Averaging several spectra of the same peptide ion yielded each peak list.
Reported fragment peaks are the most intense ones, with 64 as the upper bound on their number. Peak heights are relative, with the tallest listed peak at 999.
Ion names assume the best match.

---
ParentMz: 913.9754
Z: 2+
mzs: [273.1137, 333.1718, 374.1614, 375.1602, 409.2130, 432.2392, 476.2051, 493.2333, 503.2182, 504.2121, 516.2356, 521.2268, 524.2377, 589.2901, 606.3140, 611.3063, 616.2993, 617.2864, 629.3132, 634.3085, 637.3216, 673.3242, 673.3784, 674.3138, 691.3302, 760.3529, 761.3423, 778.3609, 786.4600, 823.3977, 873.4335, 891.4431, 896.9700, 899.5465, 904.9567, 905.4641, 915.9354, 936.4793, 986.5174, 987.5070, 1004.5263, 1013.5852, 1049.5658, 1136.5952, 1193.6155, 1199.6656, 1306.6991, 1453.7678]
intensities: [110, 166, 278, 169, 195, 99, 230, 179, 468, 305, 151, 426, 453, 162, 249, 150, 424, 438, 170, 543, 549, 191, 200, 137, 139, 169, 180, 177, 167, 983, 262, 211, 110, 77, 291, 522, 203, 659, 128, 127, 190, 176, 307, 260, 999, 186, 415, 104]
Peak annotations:
1193.6155 y10+
823.3977 y6+
936.4793 y7+
637.3216 y5+
634.3085 b6+
905.4641 prec-H2O++ 13C
503.2182 b5-H2O+
524.2377 y4+
617.2864 b6-NH3+
521.2268 b5+
616.2993 b6-H2O+
1306.6991 y11+
1049.5658 y8+
904.9567 prec-H2O++
374.1614 b4+
873.4335 b9-H2O+
1136.5952 y9+
606.3140 a6+
891.4431 b9+
409.2130 y3+
673.3242 b7-H2O+
1004.5263 b10+
761.3423 b8-NH3+
493.2333 a5+
778.3609 b8+
760.3529 b8-H2O+
691.3302 b7+
986.5174 b10-H2O+
987.5070 b10-NH3+
273.1137 b3+
1453.7678 y12+
Candidate: TGNTFLGSLLWIDYAR
Confidence in the match: 99%
Mods: none | Calculated monoisotopic mass: 1825.9363 Da | Bonds covered: 11 of 15

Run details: Organism of origin: Zea mays. Peptide fragmentation: CID.